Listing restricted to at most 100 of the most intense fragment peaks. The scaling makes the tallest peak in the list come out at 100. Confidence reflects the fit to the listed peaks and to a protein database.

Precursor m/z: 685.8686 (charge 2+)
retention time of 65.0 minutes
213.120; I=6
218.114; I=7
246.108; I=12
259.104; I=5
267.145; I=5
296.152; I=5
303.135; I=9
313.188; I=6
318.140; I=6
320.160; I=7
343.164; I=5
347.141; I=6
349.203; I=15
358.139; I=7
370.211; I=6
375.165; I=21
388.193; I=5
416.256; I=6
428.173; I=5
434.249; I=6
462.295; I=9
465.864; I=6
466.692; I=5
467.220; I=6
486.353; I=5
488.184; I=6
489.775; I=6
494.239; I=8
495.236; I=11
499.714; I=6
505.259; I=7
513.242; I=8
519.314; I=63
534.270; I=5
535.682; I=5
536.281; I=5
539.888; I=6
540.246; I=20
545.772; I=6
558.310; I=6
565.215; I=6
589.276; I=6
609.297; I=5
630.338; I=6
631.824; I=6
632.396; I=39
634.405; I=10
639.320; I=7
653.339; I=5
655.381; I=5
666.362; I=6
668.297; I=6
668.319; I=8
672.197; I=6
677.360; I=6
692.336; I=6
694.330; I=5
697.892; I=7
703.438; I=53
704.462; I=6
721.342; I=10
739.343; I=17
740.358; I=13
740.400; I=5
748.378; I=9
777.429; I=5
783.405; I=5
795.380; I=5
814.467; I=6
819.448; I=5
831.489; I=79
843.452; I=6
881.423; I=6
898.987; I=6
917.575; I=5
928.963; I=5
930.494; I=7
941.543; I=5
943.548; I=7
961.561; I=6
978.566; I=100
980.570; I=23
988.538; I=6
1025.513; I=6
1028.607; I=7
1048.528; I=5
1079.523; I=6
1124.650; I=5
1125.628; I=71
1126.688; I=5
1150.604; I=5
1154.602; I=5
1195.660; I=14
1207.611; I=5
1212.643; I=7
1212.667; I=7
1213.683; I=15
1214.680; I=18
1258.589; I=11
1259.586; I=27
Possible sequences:
  [+57.0215]-TSFFQALGITTK 85%
PTMs: carbamidomethylation on the N-terminus
Precursor mass error: -1.1 ppm
Backbone bonds with an ion: 9 of 11
Neutral mass: 1369.723 Da
Fragment ions:
mz,ion
349.203,y3
462.295,y4
519.314,y5
632.396,y6
703.438,y7
831.489,y8
416.256,y8++
978.566,y9
1125.628,y10
1212.667,y11
246.108,b2
540.246,b4
668.297,b5
739.343,b6
814.467,y8-NH3
375.165,b3-H2O
721.342,b6-H2O
1207.611,b11-NH3
218.114,a2
677.360,parent-NH3++
313.188,int(QAL)
370.211,int(QALG)
494.239,int(FFQA)

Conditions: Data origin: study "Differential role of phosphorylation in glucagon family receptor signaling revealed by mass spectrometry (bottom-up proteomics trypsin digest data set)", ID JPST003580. organism=Homo sapiens. The sample: strain: FreeStyle 293-F; material: cells; treatment: biotinylated GCGR agonist; dose: 1 µM; time: 10 min. enzyme=trypsin.